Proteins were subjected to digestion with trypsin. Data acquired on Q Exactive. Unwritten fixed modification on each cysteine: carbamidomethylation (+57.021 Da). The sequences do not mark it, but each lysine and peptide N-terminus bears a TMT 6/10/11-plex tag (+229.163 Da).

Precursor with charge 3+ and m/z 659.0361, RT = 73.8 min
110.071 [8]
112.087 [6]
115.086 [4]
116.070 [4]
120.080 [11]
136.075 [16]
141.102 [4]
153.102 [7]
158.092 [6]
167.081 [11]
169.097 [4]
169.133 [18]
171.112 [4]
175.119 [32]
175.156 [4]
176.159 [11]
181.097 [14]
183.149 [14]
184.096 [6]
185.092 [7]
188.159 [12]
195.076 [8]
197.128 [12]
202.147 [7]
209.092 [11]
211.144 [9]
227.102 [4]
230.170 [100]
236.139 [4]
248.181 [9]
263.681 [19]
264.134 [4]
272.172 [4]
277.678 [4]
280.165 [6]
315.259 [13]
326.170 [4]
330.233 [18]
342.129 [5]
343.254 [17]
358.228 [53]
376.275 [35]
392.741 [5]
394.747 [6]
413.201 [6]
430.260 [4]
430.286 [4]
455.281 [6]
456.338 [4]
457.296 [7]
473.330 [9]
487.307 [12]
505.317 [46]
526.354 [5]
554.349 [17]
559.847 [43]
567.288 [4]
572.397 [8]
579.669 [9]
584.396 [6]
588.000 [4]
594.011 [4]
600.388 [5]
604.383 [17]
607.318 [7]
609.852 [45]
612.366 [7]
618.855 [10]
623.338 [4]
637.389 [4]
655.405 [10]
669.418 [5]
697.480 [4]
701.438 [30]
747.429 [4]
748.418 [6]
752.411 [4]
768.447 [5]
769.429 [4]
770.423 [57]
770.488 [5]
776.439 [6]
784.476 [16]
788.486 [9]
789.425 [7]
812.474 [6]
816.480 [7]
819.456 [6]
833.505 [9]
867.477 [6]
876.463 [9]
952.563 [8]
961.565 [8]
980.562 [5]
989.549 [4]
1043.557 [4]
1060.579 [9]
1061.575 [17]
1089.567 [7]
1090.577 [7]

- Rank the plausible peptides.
  QPVTDPLLT[Phospho]PVEK 99%

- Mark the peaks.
  376.275 y1, 505.317 y2, 604.383 y3, 701.438 y4, 358.228 b1, 455.281 b2, 554.349 b3, 770.423 b5, 867.477 b6, 980.562 b7, 487.307 y2-H2O, 784.476 y5-H3PO4, 392.741 y5-H3PO4++, 637.389 b4-H2O, 752.411 b5-H2O, 330.233 a1, 526.354 a3, 952.563 a7, 326.170 int(DPL), 413.201 int(PVTD), 623.338 int(PVTDPL), 230.170 tag ion

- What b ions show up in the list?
  b1, b2, b3, b5, b6 and b7.

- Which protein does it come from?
  U3 small nucleolar RNA-associated protein 14 homolog A (UTP14A, Q9BVJ6), residues 197 to 209.

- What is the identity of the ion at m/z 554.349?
  Ion: b3. m/z: 554.349. Corresponds to the first 3 residues (QPV), charge 1+.

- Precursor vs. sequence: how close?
  Expected m/z 659.0354; deviation +1.0 ppm.